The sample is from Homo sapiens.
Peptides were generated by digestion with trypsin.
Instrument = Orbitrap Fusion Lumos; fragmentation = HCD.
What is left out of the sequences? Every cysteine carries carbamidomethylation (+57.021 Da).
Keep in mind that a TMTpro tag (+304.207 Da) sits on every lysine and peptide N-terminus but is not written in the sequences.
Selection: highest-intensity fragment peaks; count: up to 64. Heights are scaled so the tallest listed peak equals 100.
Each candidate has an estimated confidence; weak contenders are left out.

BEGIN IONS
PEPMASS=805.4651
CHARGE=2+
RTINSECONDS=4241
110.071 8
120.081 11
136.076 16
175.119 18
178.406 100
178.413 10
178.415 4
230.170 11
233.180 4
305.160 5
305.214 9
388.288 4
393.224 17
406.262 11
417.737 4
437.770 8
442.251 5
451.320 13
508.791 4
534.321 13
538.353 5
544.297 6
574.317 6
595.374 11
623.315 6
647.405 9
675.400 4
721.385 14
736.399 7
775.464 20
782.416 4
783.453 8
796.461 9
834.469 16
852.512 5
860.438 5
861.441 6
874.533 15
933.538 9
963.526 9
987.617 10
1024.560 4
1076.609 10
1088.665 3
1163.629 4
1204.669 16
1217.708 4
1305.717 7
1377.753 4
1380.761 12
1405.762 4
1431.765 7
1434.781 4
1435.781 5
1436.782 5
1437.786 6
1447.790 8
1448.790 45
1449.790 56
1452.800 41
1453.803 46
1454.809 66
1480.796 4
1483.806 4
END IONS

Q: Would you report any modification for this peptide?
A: No, nothing to report.

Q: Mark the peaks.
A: 120.081 immonium F | 175.119 y1 | 305.160 y2-NH3 | 305.214 whole tag | 393.224 y3 | 406.262 b1 | 534.321 b2 | 623.315 y5 | 647.405 b3 | 736.399 y6 | 775.464 b4 | 796.461 p-H2O++ | 874.533 b5 | 963.526 y8 | 987.617 b6 | 1076.609 y9 | 1088.665 b7 | 1204.669 y10 | 1217.708 b8

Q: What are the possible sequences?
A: TQLQVLTEAFR 99%